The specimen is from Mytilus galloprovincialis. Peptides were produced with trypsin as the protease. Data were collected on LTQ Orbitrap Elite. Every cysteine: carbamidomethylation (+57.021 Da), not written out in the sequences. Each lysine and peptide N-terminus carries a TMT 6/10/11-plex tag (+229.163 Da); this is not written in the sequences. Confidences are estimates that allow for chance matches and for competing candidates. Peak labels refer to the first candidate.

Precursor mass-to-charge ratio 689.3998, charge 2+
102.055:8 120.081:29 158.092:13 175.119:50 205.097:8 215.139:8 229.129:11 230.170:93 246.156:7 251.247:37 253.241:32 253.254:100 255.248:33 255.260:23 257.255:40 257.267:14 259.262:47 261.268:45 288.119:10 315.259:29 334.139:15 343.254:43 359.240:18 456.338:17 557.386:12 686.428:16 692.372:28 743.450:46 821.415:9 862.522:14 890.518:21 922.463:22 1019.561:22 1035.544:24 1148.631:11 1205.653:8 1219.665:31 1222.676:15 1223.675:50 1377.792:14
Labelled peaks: 175.12 y1 +R; 246.16 y2 +A; 359.24 y3 +L; 692.37 y6 +GFE; 821.42 y7 +E; 922.46 y8 +T; 1035.54 y9 +I; 343.25 b1 +L; 456.34 b2 +I; 557.39 b3 +T; 686.43 b4 +E; 743.45 b5 +G; 890.52 b6 +F; 1019.56 b7 +E; 158.09 y1-NH3; 229.13 y2-NH3; 315.26 a1; 862.52 a6; 1377.79 prec; 288.12 int TEG; 334.14 int EGF; 102.06 imm. E; 120.08 imm. F; 230.17 whole tag
Leading candidate: LITEGFELAR
Certainty: confident
Competing matches: n/a
Elemental formula: C60[13C]4H105N14[15N]O18; Theoretical neutral mass: 1376.7867 Da; Precursor mass error: -1.2 ppm; Share of listed intensity explained: 53%; Bonds covered: 9 of 9; Measured neutral mass: 1376.785 Da